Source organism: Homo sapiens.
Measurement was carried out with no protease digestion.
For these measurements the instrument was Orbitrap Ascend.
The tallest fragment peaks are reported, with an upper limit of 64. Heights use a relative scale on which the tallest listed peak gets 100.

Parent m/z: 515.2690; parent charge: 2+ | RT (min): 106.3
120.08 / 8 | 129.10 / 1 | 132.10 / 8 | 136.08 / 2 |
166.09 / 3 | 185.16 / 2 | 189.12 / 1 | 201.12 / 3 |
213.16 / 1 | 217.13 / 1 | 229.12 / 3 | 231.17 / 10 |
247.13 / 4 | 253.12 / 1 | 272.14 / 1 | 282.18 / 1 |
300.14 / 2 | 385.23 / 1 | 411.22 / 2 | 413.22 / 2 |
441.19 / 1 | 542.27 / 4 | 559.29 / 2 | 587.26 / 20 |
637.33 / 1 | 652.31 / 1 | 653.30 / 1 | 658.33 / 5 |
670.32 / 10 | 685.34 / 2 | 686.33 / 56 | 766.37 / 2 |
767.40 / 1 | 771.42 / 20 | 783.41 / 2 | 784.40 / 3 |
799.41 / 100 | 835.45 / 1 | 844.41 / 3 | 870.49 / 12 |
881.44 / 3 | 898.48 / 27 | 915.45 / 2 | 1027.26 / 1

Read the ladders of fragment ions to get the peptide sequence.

For the precursor at m/z 515.2690 in charge state 2+, the neutral mass is 1028.523 Da.

The y-ion series, read from the C-terminus, with a start of 19.018 (water plus a proton):
y1 132.10: +113.08 = L/I
y2 247.13: +115.03 = D
y? 898.48: +651.35 = an unresolved gap
Whole peptide (MH+) minus the last y ion: 131.05 = M

b series read N-terminus first; origin at a proton (1.007):
b? 300.14: +299.13 = an unresolved gap
b? 413.22: +113.08 = L/I
b? 542.27: +129.05 = E
b? 670.32: +128.05 = Q
b? 783.41: +113.09 = L/I
The whole peptide (MH+ - H2O) lies 228.11 above the last b ion, matching a gap (could be D + L/I, or E + V, or M + P, in either order)

Across the two ladders, b 300.14 to the complement of y 898.48: 168.08 = a gap (could be A + P, in either order)

These singly charged ions give only part of the sequence: M{168.08}LEQLDL. Read L as L or I.

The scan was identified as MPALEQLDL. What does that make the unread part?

168.08 Da is PA, whose residues add up to 168.090.
The whole peptide comes to 1028.521 Da, against 1028.523 measured.

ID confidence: high
Interpreted peaks: y1 = 132.10; y2-H2O = 229.12; y2 = 247.13; int. PAL = 282.18; b3 = 300.14; a4 = 385.23; int. PALE = 411.22; b4 = 413.22; b5 = 542.27; b6-H2O = 652.31; b6-NH3 = 653.30; b6 = 670.32; b7 = 783.41; y8 = 898.48